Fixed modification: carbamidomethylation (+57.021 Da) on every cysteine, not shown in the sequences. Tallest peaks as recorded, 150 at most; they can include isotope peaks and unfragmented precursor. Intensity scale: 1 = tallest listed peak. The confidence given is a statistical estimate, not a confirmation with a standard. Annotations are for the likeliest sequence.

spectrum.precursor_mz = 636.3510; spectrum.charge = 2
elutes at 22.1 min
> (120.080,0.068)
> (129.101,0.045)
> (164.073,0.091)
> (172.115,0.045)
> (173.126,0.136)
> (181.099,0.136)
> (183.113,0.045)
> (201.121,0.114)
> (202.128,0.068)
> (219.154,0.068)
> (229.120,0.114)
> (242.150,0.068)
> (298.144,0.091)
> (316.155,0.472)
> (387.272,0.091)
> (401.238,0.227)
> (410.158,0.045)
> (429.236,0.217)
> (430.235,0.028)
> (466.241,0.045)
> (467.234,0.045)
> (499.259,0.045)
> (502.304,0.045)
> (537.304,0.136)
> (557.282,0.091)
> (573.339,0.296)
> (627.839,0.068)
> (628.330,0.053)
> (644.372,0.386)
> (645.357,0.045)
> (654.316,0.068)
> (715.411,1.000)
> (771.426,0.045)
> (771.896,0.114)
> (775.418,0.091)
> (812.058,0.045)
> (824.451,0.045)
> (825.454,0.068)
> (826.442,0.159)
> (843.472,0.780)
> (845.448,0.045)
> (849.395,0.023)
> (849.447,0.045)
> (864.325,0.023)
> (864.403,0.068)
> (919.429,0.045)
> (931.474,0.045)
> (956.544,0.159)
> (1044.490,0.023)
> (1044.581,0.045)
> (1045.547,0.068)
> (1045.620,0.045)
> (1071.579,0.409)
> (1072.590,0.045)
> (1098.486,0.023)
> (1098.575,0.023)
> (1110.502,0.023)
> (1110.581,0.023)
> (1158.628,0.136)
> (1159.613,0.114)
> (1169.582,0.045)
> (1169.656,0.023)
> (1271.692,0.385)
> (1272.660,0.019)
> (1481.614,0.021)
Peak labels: 173.13 is a2, 183.11 is b2-H2O, 201.12 is b2, 229.12 is int. DI, 242.15 is int. IQ, 298.14 is b3-H2O, 316.16 is b3, 387.27 is y3, 401.24 is a4, 429.24 is b4, 430.24 is b4 isotope, 502.30 is y4, 557.28 is b5, 573.34 is y5, 627.84 is parent-NH3++, 628.33 is b6, 644.37 is y6, 715.41 is y7, 825.45 is y8-H2O, 826.44 is y8-NH3, 843.47 is y8, 956.54 is y9, 1071.58 is y10, 1072.59 is y10 isotope, 1158.63 is y11, 1271.69 is parent
Assignment: LSDIQAAADIVR, almost certain
Calculated monoisotopic mass: 1270.6881 Da; Error: -0.5 ppm; Share of listed intensity explained: 73%; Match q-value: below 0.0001; Precursor neutral mass: 1270.687 Da; Residues the ladder does not order: I10-R12

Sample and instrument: Conditions of this sample: organism: Schwanniomyces etchellsii; strain: CECT 11406; material: yeast cells. Digestion protease: trypsin. The instrument in this experiment was TripleTOF 6600+.